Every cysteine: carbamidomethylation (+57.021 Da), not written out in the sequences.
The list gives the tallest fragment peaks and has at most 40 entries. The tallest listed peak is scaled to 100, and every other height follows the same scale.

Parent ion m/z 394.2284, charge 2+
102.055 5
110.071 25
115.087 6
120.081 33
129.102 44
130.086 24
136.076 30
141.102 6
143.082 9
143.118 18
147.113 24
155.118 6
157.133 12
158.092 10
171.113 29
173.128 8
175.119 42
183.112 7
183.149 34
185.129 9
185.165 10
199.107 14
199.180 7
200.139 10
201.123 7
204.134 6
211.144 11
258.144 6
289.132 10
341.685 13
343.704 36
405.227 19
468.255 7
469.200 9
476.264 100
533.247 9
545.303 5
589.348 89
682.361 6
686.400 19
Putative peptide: TPLAVMR
Certainty: 99%
Could also be: nothing close
Formula: C34H62N10O9S; Monoisotopic mass: 786.4422 Da; Precursor error: +0.1 ppm; Bonds covered: 5 of 6; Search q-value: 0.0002
Annotated peaks: 175.119 (y1) | 405.227 (y3) | 476.264 (y4) | 589.348 (y5) | 686.400 (y6) | 343.704 (y6++) | 199.107 (b2) | 158.092 (y1-NH3) | 289.132 (y2-NH3) | 171.113 (a2) | 157.133 (int LA-CO) | 183.149 (int PL-CO) | 185.129 (int LA) | 211.144 (int PL)

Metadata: Recorded for this sample: organism: microbial mat metagenome (Epsilon- and Gammaproteobacteria); material: filamentous microbial biofilm; setting: shallow-water marine gas vent, about 3 m depth; extract: total protein, Laemmli buffer and urea, in-gel trypsin digest; method: label-free nanoLC-MS/MS, C18, Q Exactive HF, data-dependent acquisition. Proteins were cut into peptides with trypsin.